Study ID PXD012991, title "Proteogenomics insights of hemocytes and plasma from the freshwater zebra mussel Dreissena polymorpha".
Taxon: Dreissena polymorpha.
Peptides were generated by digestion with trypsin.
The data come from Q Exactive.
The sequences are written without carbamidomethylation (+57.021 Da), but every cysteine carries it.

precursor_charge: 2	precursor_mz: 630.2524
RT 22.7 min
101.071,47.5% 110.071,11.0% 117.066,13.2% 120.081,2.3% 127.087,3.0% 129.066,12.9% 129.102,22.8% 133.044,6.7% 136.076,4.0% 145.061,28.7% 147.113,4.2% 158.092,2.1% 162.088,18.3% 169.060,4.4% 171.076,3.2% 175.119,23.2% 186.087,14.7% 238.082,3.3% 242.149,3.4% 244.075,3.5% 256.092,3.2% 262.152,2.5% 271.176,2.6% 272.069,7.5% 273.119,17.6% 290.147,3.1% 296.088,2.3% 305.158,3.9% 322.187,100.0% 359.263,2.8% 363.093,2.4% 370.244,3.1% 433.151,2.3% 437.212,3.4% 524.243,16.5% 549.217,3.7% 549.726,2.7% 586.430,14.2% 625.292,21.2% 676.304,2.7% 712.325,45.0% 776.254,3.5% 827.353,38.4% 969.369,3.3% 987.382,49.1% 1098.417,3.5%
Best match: SGQCDSTSDFR
Chance of being right: 0.99
Alternatives: nothing close
PTMs: only the fixed ones; Theoretical neutral mass: 1258.4884 Da; Precursor mass error: +1.4 ppm; Intensity explained: 76%; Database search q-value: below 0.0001
What each peak is:
101.071,47.5% [Imm-Q] 110.071,11.0% [none] 117.066,13.2% [a2] 120.081,2.3% [Imm-F] 127.087,3.0% [none] 129.066,12.9% [none] 129.102,22.8% [none] 133.044,6.7% [Imm-C(cam)] 136.076,4.0% [none] 145.061,28.7% [b2] 147.113,4.2% [none] 158.092,2.1% [y1-NH3] 162.088,18.3% [none] 169.060,4.4% [none] 171.076,3.2% [none] 175.119,23.2% [y1] 186.087,14.7% [internal GQ] 238.082,3.3% [none] 242.149,3.4% [none] 244.075,3.5% [none] 256.092,3.2% [b3-NH3] 262.152,2.5% [none] 271.176,2.6% [none] 272.069,7.5% [none] 273.119,17.6% [b3] 290.147,3.1% [none] 296.088,2.3% [none] 305.158,3.9% [y2-NH3] 322.187,100.0% [y2] 359.263,2.8% [none] 363.093,2.4% [none] 370.244,3.1% [none] 433.151,2.3% [b4] 437.212,3.4% [y3] 524.243,16.5% [y4] 549.217,3.7% [y9-H2O++] 549.726,2.7% [none] 586.430,14.2% [none] 625.292,21.2% [y5] 676.304,2.7% [none] 712.325,45.0% [y6] 776.254,3.5% [none] 827.353,38.4% [y7] 969.369,3.3% [y8-H2O] 987.382,49.1% [y8] 1098.417,3.5% [y9-NH3]